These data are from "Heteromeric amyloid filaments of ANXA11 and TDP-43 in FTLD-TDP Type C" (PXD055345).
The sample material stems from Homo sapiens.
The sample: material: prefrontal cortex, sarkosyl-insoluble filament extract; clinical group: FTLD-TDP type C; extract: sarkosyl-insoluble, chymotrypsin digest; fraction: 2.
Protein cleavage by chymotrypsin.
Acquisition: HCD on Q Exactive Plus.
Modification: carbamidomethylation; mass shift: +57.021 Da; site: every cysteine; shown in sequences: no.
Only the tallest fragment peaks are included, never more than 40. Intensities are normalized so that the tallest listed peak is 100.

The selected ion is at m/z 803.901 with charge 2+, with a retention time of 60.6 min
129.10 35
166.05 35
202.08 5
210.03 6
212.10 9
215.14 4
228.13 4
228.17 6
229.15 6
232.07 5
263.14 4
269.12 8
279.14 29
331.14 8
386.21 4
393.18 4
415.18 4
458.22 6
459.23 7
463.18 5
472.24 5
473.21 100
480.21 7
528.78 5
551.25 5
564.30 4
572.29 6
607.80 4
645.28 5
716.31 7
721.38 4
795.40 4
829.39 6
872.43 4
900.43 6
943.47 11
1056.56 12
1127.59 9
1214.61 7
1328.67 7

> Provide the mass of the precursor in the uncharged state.
Taking the proton mass 1.00728 off the m/z and then multiplying by 2 gives 1605.787 Da.

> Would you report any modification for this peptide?
Yes, it bears oxidation on M15.

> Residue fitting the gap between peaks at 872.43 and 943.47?
That is a gap of 71.04, so it matches alanine (A) (residue mass 71.04).

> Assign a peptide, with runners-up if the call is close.
KVPSTETEALASNLM(+15.99) (0.99)

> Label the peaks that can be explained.
| m/z | ion |
|---|---|
| 166.05 | y1 |
| 279.14 | y2 |
| 1056.56 | b10 |
| 943.47 | b9 |
| 1127.59 | b11 |
| 480.21 | y4 |
| 1328.67 | b13 |
| 1214.61 | b12 |
| 228.17 | b2 |
| 551.25 | y5 |
| 463.18 | y4-NH3 |
| 528.78 | b10^2+ |
| 472.24 | b9^2+ |
| 645.28 | int PSTETE |
| 415.18 | int PSTE |
| 564.30 | b11^2+ |
| 386.21 | int LASN |
| 215.14 | y2-CH4SO |
| 872.43 | b8 |
| 721.38 | b14^2+ |
| 393.18 | y3 |

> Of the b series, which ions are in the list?
b2, b8, b9, b10, b11, b12, b13 and b14.

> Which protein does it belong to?
Rab GDP dissociation inhibitor alpha (GDI1, P31150), residues 118 to 132.

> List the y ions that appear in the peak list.
y1, y2, y3, y4 and y5.

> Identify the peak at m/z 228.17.
m/z 228.17 = b2; the first 2 residues (KV), charge 1+.